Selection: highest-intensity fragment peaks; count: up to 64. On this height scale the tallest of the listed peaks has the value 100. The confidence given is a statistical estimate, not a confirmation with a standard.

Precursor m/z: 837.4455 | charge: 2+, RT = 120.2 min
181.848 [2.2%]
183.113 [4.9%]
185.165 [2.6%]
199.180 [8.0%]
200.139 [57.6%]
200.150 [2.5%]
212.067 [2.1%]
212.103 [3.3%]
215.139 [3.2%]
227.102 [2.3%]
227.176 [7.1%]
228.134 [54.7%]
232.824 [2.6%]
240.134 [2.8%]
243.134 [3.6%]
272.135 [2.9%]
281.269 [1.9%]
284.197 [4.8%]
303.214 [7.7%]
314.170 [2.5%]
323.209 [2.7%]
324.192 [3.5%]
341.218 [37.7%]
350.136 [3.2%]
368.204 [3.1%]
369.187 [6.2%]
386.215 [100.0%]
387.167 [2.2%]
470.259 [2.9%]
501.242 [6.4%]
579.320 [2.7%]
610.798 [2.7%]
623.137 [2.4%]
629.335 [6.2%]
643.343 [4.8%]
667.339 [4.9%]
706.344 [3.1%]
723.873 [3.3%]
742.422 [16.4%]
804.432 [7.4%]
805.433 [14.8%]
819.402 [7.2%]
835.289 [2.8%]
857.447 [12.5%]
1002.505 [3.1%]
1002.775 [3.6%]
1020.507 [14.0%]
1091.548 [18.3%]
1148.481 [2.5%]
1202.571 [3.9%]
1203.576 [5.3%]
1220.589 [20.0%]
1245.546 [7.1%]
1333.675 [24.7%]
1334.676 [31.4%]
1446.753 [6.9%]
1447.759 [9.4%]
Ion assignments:
386.215  y3
501.242  y4
629.335  y5
742.422  y6
857.447  y7
1020.507  y8
1091.548  y9
1220.589  y10
610.798  y10^2
1333.675  y11
667.339  y11^2
1446.753  y12
228.134  b2
341.218  b3
272.135  y2-NH3
368.204  y3-H2O
369.187  y3-NH3
1002.505  y8-H2O
1202.571  y10-H2O
323.209  b3-H2O
324.192  b3-NH3
200.139  a2
199.180  LI-CO internal
212.103  PN internal
215.139  LE-CO internal
227.176  LI internal
243.134  LE internal
314.170  LEA internal
350.136  AYD internal
1203.576  y10-H2O 13C
1334.676  y11 13C
1447.759  y12 13C
Possible peptides:
- NLILEAYDLKDPNR, 99%
Calculated mass: 1672.8784 Da; Error: -1.2 ppm; Matched intensity: 82%; Observed mass: 1672.876 Da

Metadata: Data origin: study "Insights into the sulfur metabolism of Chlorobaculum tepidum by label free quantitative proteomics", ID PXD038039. Species of origin: Chlorobaculum tepidum TLS. Conditions of this sample: material: whole cell lysate; time: 40 hours post incubation. The sample was digested using trypsin. For these spectra the fragmentation method was HCD.